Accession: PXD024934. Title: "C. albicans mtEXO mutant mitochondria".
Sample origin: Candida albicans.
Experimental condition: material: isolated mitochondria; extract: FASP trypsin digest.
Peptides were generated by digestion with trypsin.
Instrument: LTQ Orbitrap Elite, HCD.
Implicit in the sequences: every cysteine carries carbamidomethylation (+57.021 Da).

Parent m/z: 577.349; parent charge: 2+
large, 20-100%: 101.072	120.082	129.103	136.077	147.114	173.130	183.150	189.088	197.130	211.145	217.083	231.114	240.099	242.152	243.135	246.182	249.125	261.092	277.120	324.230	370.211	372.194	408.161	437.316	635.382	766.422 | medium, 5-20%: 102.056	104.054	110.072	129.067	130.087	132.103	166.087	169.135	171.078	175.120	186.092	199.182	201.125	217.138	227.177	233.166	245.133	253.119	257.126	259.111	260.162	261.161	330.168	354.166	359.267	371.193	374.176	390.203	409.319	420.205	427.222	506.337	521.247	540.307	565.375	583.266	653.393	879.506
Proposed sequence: SELPILIQQI
Match probability: 99%
Calculated monoisotopic mass: 1152.6754 Da; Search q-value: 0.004; Source protein: Cytochrome c oxidase subunit 1 (COX1, P0C8K9); Residues: 522-531
Annotation: 132.103 y1; 260.162 y2; 217.083 b2; 330.168 b3; 427.222 b4; 540.307 b5; 653.393 b6; 242.152 y2-H2O; 243.135 y2-NH3; 370.211 y3-H2O; 371.193 y3-NH3; 635.382 b6-H2O; 189.088 a2; 324.230 internal-LPI; 437.316 internal-LPIL; 565.375 internal-PILIQ; 101.072 Imm-Q; 102.056 Imm-E